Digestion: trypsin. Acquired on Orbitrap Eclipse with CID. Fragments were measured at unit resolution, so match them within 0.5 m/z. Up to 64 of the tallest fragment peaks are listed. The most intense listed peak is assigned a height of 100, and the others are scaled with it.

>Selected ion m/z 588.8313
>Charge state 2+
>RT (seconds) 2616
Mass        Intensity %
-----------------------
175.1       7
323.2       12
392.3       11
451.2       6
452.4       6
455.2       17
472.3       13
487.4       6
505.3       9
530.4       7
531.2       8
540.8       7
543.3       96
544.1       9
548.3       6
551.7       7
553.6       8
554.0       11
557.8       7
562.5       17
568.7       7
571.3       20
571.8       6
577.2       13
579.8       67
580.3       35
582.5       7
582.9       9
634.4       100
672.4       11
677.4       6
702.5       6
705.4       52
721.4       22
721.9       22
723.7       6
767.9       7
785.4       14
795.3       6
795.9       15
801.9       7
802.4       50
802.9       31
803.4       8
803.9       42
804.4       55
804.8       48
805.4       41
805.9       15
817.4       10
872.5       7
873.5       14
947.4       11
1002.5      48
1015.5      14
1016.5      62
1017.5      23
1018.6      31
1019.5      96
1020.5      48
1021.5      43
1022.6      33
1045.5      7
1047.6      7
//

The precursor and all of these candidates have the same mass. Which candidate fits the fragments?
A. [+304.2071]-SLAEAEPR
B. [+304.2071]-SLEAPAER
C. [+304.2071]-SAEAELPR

Selected: B, [+304.2071]-SLEAPAER.

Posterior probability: 0.99
Peak labels: 175.1 (y1); 392.3 (b1); 455.2 (y4-NH3); 472.3 (y4); 487.4 (b2-H2O); 505.3 (b2); 543.3 (y5); 544.1 (y5 isotope); 579.8 (precursor-H2O++); 634.4 (b3); 672.4 (y6); 677.4 (a4); 705.4 (b4); 785.4 (y7); 802.4 (b5); 873.5 (b6); 1002.5 (b7)